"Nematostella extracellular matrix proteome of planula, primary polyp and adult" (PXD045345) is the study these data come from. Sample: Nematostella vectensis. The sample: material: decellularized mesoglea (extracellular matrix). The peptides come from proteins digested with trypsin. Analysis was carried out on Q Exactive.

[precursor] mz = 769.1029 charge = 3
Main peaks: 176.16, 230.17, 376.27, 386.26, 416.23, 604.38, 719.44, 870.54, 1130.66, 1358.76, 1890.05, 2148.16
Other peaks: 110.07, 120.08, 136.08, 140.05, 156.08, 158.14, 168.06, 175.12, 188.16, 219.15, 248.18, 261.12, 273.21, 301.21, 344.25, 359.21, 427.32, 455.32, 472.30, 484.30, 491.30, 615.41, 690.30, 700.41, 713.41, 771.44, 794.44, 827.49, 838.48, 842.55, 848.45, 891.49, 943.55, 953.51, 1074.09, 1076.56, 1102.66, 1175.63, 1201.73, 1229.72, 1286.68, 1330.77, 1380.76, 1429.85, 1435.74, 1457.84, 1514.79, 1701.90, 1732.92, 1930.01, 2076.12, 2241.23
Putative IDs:
  [TMT6plex]-ADPK[TMT6plex]PYVEVEDLDK[TMT6plex] - secure
PTMs: a TMT 6/10/11-plex tag on the N-terminus, a TMT 6/10/11-plex tag on K4 and a TMT 6/10/11-plex tag on K14
Calculated mass: 2304.2822 Da
Bond coverage: 11 of 13
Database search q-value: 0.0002
Precursor neutral mass: 2304.287 Da
Peak assignments: 136.08 is immonium Y | 230.17 is intact tag | 261.12 is internal PY | 273.21 is a1+ | 301.21 is b1+ | 376.27 is y1+ | 416.23 is b2+ | 427.32 is internal PK[TMT6plex]-CO | 455.32 is internal PK[TMT6plex] | 484.30 is b5++ | 491.30 is y2+ | 604.38 is y3+ | 842.55 is a4+ | 848.45 is y5+ | 870.54 is b4+ | 943.55 is internal PK[TMT6plex]PYVE | 1076.56 is y7+ | 1102.66 is a6+ | 1130.66 is b6+ | 1175.63 is y8+ | 1201.73 is a7+ | 1229.72 is b7+ | 1330.77 is a8+ | 1358.76 is b8+ | 1429.85 is a9+ | 1435.74 is y10+ | 1457.84 is b9+ | 1701.90 is b11+ | 1890.05 is y12+ | 1930.01 is b13+